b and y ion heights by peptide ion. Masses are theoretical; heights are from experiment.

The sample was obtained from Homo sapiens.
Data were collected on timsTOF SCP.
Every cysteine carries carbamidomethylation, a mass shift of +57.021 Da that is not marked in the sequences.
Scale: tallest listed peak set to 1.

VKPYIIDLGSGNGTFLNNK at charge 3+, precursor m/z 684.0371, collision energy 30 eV
228.171|0.444 [b(2)];375.199|0.579 [y(3)];415.245|0.850 [b(7)^2+];454.235|0.617 [y(8)^2+]
482.746|0.451 [y(9)^2+];488.283|1.000 [y(4)];488.287|0.180 [b(4)];554.773|0.180 [y(11)^2+]
611.315|0.564 [y(12)^2+];629.346|0.368 [b(12)^2+];635.351|0.519 [y(5)];657.856|0.263 [b(13)^2+]
714.455|0.542 [b(6)];736.399|0.481 [y(6)];781.914|0.211 [y(15)^2+];793.420|0.241 [y(7)]
829.482|0.481 [b(7)];911.970|0.466 [y(17)^2+];942.566|0.444 [b(8)];964.485|0.263 [y(9)]
999.587|0.391 [b(9)];1051.517|0.263 [y(10)];1108.538|0.301 [y(11)];1143.641|0.346 [b(11)]

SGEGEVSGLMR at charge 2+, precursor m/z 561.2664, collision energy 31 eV
274.103|0.452 [b(3)];306.159|0.357 [y(2)];331.125|0.231 [b(4)];419.243|0.466 [y(3)]
460.167|0.416 [b(5)];476.265|0.466 [y(4)];559.236|0.217 [b(6)];563.297|0.756 [y(5)]
662.365|1.000 [y(6)];703.289|0.104 [b(8)];791.408|0.606 [y(7)];848.429|0.973 [y(8)]
947.414|0.190 [b(10)];977.472|0.267 [y(9)]

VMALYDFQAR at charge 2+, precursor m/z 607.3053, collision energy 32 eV
231.116|0.604 [b(2)];246.156|0.190 [y(2)];302.153|0.770 [b(3)];374.215|0.626 [y(3)]
415.237|0.213 [b(4)];521.283|0.575 [y(4)];636.310|0.500 [y(5)];799.373|1.000 [y(6)]
912.457|0.471 [y(7)];983.495|0.443 [y(8)];1039.492|0.408 [b(9)];1114.535|0.293 [y(9)]

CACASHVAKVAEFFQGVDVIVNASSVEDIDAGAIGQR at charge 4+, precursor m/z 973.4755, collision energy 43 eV
473.283|0.829 [y(4)];601.342|0.724 [y(6)];622.318|0.645 [y(12)^2+];672.379|0.790 [y(7)]
716.329|1.000 [b(13)^2+];786.302|0.158 [b(7)];787.406|0.579 [y(8)];853.893|0.158 [b(15)^2+]
1015.517|0.526 [y(10)];1330.660|0.645 [y(13)];1488.729|0.263 [y(15)]

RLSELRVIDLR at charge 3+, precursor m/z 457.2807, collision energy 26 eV
288.203|1.000 [y(2)];357.224|0.430 [b(3)];378.230|0.448 [b(6)^2+];403.230|0.291 [y(3)]
427.764|0.345 [b(7)^2+];442.787|0.352 [y(7)^2+];484.306|0.260 [b(8)^2+];486.267|0.503 [b(4)]
516.314|0.358 [y(4)];541.819|0.952 [b(9)^2+];550.825|0.873 [y(9)^2+];598.362|0.643 [b(10)^2+]
599.351|0.267 [b(5)];607.367|0.703 [y(10)^2+];615.382|0.461 [y(5)]

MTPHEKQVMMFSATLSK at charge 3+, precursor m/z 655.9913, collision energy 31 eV
448.277|0.870 [y(4)];596.250|1.000 [b(5)];606.346|0.416 [y(6)];607.280|0.273 [b(10)^2+]
680.814|0.468 [b(11)^2+];724.345|0.818 [b(6)];753.414|0.338 [y(7)];867.439|0.805 [y(15)^2+]
884.455|0.805 [y(8)];1015.495|0.559 [y(9)]

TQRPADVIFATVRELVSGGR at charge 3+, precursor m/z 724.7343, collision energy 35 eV
289.162|0.917 [y(3)];335.169|1.000 [b(6)^2+];386.215|0.472 [b(3)];588.346|0.435 [y(6)]
669.331|0.491 [b(6)];768.400|0.204 [b(7)];881.484|0.454 [b(8)];899.005|0.537 [b(16)^2+]
942.521|0.889 [b(17)^2+];1028.552|0.380 [b(9)]

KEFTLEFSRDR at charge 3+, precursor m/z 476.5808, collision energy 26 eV
290.146|0.663 [y(2)];340.677|1.000 [y(5)^2+];405.199|0.827 [y(6)^2+];405.213|0.806 [b(3)]
448.232|0.428 [b(7)^2+];461.741|0.939 [y(7)^2+];512.265|0.367 [y(8)^2+];585.799|0.459 [y(9)^2+]
619.345|0.673 [b(5)];627.312|0.521 [b(10)^2+]

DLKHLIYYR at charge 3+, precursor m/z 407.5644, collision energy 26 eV
247.640|0.461 [b(4)^2+];338.182|0.461 [y(2)];432.740|1.000 [y(6)^2+];494.272|0.273 [b(4)]
496.787|0.406 [y(7)^2+];501.246|0.788 [y(3)];607.356|0.570 [b(5)];614.330|0.400 [y(4)]
727.414|0.127 [y(5)];864.473|0.291 [y(6)];992.568|0.461 [y(7)]